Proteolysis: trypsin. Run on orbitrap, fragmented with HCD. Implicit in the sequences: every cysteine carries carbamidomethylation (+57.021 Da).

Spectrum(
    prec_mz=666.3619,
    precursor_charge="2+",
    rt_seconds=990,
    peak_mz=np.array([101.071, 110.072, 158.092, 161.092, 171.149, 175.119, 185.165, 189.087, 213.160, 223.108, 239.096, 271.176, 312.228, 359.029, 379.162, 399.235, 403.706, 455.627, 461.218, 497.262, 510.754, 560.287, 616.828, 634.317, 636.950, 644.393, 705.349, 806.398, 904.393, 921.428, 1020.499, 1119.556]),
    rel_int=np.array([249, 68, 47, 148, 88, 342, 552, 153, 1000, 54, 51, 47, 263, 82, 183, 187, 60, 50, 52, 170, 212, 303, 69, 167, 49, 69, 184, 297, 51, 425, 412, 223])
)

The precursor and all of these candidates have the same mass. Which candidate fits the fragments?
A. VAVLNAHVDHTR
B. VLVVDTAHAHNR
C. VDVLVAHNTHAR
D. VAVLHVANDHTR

The answer is VLVVDTAHAHNR, option B.

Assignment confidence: confident
Labelled peaks: 110.072 = H immonium; 158.092 = y1-NH3; 175.119 = y1; 185.165 = a2; 213.160 = b2; 312.228 = b3; 403.706 = y7(2+); 461.218 = y8(2+); 497.262 = y4; 510.754 = y9(2+); 560.287 = y10(2+); 616.828 = y11(2+); 634.317 = y5; 705.349 = y6; 806.398 = y7; 921.428 = y8; 1020.499 = y9; 1119.556 = y10